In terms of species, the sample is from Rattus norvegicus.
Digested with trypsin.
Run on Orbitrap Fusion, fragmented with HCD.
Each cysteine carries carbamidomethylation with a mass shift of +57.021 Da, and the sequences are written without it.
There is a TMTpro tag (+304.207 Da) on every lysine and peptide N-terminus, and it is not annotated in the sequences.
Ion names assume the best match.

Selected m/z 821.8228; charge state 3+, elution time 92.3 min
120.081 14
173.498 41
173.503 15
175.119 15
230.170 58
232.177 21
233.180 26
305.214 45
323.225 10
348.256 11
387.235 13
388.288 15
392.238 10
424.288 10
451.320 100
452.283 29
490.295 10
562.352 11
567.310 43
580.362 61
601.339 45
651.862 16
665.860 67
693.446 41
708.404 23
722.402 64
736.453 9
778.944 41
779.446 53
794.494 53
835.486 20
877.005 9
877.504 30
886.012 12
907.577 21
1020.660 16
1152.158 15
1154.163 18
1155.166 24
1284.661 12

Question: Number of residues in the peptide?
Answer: Number of residues: 13.

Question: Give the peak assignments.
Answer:
  451.320 y1
  665.860 b6^2
  722.402 b7^2
  580.362 y2
  779.446 b8^2 13C
  794.494 y4
  305.214 tag ion
  601.339 b5^2
  567.310 b2
  693.446 y3
  778.944 b8^2
  877.504 b10-NH3^2
  452.283 b1
  907.577 y5
  835.486 b9^2
  1020.660 y6
  120.081 imm(F)
  886.012 b10^2
  562.352 y2-H2O
  424.288 a1
  877.005 b10-H2O^2

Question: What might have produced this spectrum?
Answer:
1. FDSKDEILLTLEK | 99%

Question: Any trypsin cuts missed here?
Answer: Cleavage did not occur after K4; the total is 1.